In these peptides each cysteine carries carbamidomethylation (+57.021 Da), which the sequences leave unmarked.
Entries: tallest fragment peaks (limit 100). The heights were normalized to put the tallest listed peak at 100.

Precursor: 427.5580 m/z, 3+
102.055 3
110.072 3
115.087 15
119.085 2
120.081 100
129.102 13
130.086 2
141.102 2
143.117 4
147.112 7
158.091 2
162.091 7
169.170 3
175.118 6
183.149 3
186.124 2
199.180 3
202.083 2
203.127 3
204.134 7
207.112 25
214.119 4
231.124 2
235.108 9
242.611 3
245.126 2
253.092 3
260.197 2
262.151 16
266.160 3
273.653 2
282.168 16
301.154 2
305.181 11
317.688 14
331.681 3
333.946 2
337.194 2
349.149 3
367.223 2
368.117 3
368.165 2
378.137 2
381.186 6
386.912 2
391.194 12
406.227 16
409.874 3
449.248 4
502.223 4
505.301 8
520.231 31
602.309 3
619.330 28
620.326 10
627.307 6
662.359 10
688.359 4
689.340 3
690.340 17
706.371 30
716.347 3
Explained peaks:
y1+ +R: 175.12
y2+ +S: 262.15
y3+ +E: 391.19
y4+ +E: 520.23
y6+ +AV: 690.34
b2+ +KH: 266.16
b3+ +D: 381.19
b6+ +PLA: 662.36
b6++: 331.68
y1-NH3+: 158.09
y2-NH3+: 245.13
y4-H2O+: 502.22
imm(E): 102.06
imm(H): 110.07
Peptide call: KHDPLAVEESR - 99%
Modified residues: none; Formula: C54H89N17O19; Matched intensity: 22%; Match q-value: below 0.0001; From protein: Polyamine aminopropyltransferase (speE, A0ABN3ZF21); Location: 237-247; Observed mass: 1279.652 Da; Order not fixed by the main ion series: K1-H2, P4-L5

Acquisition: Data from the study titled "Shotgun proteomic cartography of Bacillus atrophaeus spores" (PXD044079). The sample was prepared from Bacillus atrophaeus ATCC 9372. Recorded for this sample: strain: ATCC 9372; material: spores; extract: SDS-PAGE single band, trypsin digest. Proteolytic enzyme: trypsin. MS/MS acquired on Q Exactive HF.